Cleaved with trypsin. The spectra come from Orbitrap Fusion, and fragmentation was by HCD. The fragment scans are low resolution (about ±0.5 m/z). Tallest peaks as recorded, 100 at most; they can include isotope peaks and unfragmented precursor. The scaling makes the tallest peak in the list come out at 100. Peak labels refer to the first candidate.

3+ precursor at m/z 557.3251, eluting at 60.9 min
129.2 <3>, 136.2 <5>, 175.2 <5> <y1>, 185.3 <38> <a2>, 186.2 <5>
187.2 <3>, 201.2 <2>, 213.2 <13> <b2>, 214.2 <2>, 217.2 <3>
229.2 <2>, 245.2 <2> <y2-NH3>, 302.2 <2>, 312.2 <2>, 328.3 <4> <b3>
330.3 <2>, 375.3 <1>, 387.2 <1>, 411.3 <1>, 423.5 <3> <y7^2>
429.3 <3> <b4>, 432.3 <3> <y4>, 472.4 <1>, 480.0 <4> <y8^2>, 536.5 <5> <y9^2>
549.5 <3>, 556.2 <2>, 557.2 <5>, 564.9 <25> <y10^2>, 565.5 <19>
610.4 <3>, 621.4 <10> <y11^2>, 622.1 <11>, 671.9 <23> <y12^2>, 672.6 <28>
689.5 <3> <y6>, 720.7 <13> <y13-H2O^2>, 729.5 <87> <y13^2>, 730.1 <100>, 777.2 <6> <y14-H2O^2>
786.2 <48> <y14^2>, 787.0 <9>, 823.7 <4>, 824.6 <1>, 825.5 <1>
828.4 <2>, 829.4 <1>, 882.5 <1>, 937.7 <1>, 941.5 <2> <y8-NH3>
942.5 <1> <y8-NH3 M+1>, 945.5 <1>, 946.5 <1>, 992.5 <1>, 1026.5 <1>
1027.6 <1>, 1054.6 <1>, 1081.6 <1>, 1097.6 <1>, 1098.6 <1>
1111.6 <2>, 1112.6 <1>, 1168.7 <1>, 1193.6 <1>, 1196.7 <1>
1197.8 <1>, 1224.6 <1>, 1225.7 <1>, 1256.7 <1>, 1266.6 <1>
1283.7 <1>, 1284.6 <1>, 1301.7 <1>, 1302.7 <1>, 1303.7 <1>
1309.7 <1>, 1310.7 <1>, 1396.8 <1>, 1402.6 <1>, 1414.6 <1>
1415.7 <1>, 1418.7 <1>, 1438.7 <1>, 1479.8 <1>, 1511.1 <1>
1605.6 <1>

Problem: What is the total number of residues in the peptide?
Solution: The peptide is 15 residues long.

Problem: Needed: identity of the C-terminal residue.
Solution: R, arginine.

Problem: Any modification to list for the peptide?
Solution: No modification to report.

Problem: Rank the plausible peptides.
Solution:
  VLDTLGLLRQEAVSR: 99%

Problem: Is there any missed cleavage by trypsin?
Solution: It contains 1, located after R9.

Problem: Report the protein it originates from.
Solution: Solute carrier family 4 (anion exchanger), member 1, adaptor protein (Slc4a1ap, E9PX68), residues 383 to 397.